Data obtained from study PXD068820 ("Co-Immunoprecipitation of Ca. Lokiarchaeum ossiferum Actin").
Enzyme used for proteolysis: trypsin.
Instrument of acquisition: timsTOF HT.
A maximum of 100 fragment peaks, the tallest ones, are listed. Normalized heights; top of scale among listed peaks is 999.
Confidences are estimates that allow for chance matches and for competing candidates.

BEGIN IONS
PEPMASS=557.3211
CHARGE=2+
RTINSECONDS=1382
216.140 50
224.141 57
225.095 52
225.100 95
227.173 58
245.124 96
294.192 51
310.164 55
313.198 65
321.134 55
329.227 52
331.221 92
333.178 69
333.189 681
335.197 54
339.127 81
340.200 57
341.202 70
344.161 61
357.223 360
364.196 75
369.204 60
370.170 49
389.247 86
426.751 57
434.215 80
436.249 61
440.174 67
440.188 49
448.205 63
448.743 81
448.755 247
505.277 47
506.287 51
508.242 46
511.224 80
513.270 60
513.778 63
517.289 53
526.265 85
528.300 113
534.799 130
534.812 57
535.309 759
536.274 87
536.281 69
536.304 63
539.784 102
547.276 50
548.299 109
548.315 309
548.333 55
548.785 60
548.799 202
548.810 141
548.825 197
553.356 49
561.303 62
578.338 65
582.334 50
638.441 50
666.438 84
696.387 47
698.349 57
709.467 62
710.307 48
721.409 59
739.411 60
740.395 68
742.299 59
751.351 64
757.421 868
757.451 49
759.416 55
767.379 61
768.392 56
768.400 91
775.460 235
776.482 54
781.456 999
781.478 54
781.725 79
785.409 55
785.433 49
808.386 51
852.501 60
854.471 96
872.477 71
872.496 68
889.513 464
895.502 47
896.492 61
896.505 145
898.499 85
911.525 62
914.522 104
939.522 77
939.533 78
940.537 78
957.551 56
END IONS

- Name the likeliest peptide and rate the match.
  TVRPVIDASR
Reliability: very high

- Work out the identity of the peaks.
  333.189 = y3; 561.303 = y5; 757.421 = y7; 357.223 = b3; 553.356 = b5; 666.438 = b6; 781.456 = b7; 852.501 = b8; 426.751 = b8^2; 939.522 = b9; 245.124 = y2-17; 739.411 = y7-18; 740.395 = y7-17; 895.502 = y8-18; 896.492 = y8-17; 448.755 = y8-17^2; 340.200 = b3-17; 329.227 = a3; 548.315 = parent-18^2; 548.810 = parent-17^2

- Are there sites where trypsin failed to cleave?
  No, none.

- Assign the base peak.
  The m/z 781.456 peak is b7, meaning the first 7 residues (TVRPVID), charge 1+.

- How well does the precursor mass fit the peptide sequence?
  Calculated m/z 557.3224 implies an error of -2.3 ppm.